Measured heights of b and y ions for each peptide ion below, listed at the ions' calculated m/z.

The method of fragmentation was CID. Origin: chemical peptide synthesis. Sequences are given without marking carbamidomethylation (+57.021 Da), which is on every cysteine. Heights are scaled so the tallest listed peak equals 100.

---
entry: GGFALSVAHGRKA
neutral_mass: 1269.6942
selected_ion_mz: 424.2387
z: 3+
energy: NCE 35
mz: [216.140, 218.150, 262.119, 284.669, 320.188, 333.156, 369.722, 374.251, 413.238, 420.722, 431.272, 446.240, 449.233, 469.780, 505.299, 527.283, 533.272, 568.331, 578.833, 591.331, 607.344, 632.340, 639.369, 703.377, 738.437, 825.469, 840.436]
RelativeIntensity: [1, 1, 10, 1, 1, 11, 4, 1, 33, 1, 1, 4, 1, 55, 100, 1, 1, 1, 18, 1, 1, 1, 1, 1, 1, 1, 1]
ann: ["y4^2", "y2", "b3", "y5^2", "y6^2", "b4", "y7^2", "y3", "y8^2", "b9^2", "y4", "b5", "b10^2", "y9^2", "y10^2", "b11^2", "b6", "y5", "y11^2", "b12^2", "y12^2", "b7", "y6", "b8", "y7", "y8", "b9"]

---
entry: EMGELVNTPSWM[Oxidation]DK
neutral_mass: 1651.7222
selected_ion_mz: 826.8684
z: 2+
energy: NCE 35
mz: [261.090, 262.140, 318.112, 409.175, 447.154, 547.253, 560.238, 595.254, 603.795, 659.307, 668.316, 682.286, 696.827, 762.347, 773.350, 779.339, 874.398, 880.387, 971.450, 994.430, 1058.482, 1093.498, 1206.582, 1244.562, 1391.597, 1392.646, 1506.624, 1523.687]
RelativeIntensity: [3, 1, 2, 9, 3, 1, 9, 3, 4, 29, 3, 9, 11, 6, 15, 96, 12, 49, 1, 100, 3, 47, 20, 6, 4, 7, 15, 1]
ann: ["b2", "y2", "b3", "y3", "b4", "y9^2", "b5", "y4", "y10^2", "b6", "y11^2", "y5", "y12^2", "y13^2", "b7", "y6", "b8", "y7", "b9", "y8", "b10", "y9", "y10", "b11", "b12", "y12", "b13", "y13"]

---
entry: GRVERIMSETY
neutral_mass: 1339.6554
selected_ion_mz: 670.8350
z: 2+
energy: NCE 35
mz: [214.130, 283.129, 299.675, 313.198, 356.217, 412.171, 421.737, 442.241, 450.218, 465.253, 499.203, 514.740, 529.774, 564.274, 580.298, 598.342, 642.324, 711.426, 743.328, 842.466, 899.429, 929.499, 1028.472, 1058.541, 1127.540, 1159.589]
RelativeIntensity: [10, 33, 39, 8, 5, 1, 15, 47, 4, 18, 8, 7, 100, 3, 65, 12, 17, 2, 2, 2, 50, 1, 15, 8, 35, 2]
ann: ["b2", "y2", "b5^2", "b3", "b6^2", "y3", "b7^2", "b4", "y7^2", "b8^2", "y4", "y8^2", "b9^2", "y9^2", "b10^2", "b5", "y10^2", "b6", "y6", "b7", "y7", "b8", "y8", "b9", "y9", "b10"]

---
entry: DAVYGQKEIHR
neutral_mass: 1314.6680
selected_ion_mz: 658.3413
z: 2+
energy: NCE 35
mz: [187.071, 286.140, 312.178, 341.703, 425.262, 434.243, 446.214, 449.203, 515.775, 554.305, 565.309, 600.828, 634.283, 682.399, 762.378, 810.458, 867.480, 891.421, 1004.505, 1030.543, 1129.611, 1141.564]
RelativeIntensity: [3, 18, 12, 1, 30, 11, 1, 3, 100, 41, 44, 96, 5, 25, 2, 14, 67, 15, 6, 38, 1, 21]
ann: ["b2", "b3", "y2", "y5^2", "y3", "y7^2", "b8^2", "b4", "y8^2", "y4", "y9^2", "y10^2", "b6", "y5", "b7", "y6", "y7", "b8", "b9", "y8", "y9", "b10"]

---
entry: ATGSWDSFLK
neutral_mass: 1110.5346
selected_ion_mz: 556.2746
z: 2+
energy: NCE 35
mz: [173.092, 230.114, 260.197, 317.146, 398.205, 407.265, 470.232, 494.297, 503.225, 520.756, 609.324, 618.252, 705.284, 795.404, 852.352, 882.436, 939.457, 965.436, 1040.505]
RelativeIntensity: [14, 1, 5, 12, 5, 4, 17, 14, 15, 25, 42, 6, 2, 42, 3, 12, 100, 10, 1]
ann: ["b2", "b3", "y2", "b4", "y6^2", "y3", "y8^2", "y4", "b5", "y9^2", "y5", "b6", "b7", "y6", "b8", "y7", "y8", "b9", "y9"]

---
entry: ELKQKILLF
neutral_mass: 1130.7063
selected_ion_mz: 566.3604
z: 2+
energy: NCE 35
mz: [166.086, 243.134, 250.147, 279.170, 314.195, 317.220, 371.229, 381.250, 392.254, 427.279, 445.297, 483.821, 499.287, 501.839, 505.338, 627.382, 633.433, 740.466, 761.492, 853.551, 889.587, 966.635]
RelativeIntensity: [9, 5, 1, 50, 1, 1, 4, 1, 10, 5, 54, 71, 7, 100, 10, 9, 16, 14, 40, 37, 10, 11]
ann: ["y1", "b2", "b4^2", "y2", "b5^2", "y5^2", "b3", "y6^2", "y3", "b7^2", "y7^2", "b8^2", "b4", "y8^2", "y4", "b5", "y5", "b6", "y6", "b7", "y7", "b8"]

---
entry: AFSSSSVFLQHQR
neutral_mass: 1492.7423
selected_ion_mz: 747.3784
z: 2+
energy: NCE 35
mz: [219.113, 303.178, 306.145, 393.177, 414.727, 440.236, 464.262, 480.209, 507.778, 551.294, 567.241, 568.295, 594.810, 596.293, 638.326, 660.323, 666.309, 681.379, 711.860, 813.378, 828.448, 926.462, 927.516, 1014.548, 1054.520, 1101.580, 1188.612, 1191.579, 1275.644, 1319.638, 1422.712]
RelativeIntensity: [2, 12, 4, 1, 2, 42, 1, 2, 4, 12, 3, 52, 17, 1, 66, 1, 3, 44, 12, 4, 100, 7, 30, 27, 5, 17, 9, 19, 13, 10, 1]
ann: ["b2", "y2", "b3", "b4", "y6^2", "y3", "y7^2", "b5", "y8^2", "y9^2", "b6", "y4", "y10^2", "b11^2", "y11^2", "b12^2", "b7", "y5", "y12^2", "b8", "y6", "b9", "y7", "y8", "b10", "y9", "y10", "b11", "y11", "b12", "y12"]

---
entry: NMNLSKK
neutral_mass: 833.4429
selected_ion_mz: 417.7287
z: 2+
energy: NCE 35
mz: [147.113, 238.166, 246.091, 275.208, 295.187, 360.134, 360.707, 362.240, 473.218, 475.324, 560.250, 589.367, 688.345, 720.407]
RelativeIntensity: [7, 1, 25, 3, 2, 9, 41, 26, 9, 18, 6, 100, 3, 13]
ann: ["y1", "y4^2", "b2", "y2", "y5^2", "b3", "y6^2", "y3", "b4", "y4", "b5", "y5", "b6", "y6"]

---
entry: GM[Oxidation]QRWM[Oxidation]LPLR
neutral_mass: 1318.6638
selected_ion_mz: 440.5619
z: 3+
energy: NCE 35
mz: [144.605, 175.119, 193.132, 205.064, 245.116, 249.674, 288.203, 323.191, 333.123, 338.155, 385.256, 411.673, 416.231, 468.215, 489.224, 494.281, 498.340, 516.741, 558.311, 573.283, 631.828, 645.375, 675.303, 822.339, 831.455, 935.423, 987.556]
RelativeIntensity: [1, 1, 2, 10, 5, 2, 2, 2, 2, 6, 40, 27, 9, 18, 4, 15, 24, 1, 100, 1, 1, 8, 2, 2, 3, 1, 1]
ann: ["y2^2", "y1", "y3^2", "b2", "b4^2", "y4^2", "y2", "y5^2", "b3", "b5^2", "y3", "b6^2", "y6^2", "b7^2", "b4", "y7^2", "y4", "b8^2", "y8^2", "b9^2", "y9^2", "y5", "b5", "b6", "y6", "b7", "y7"]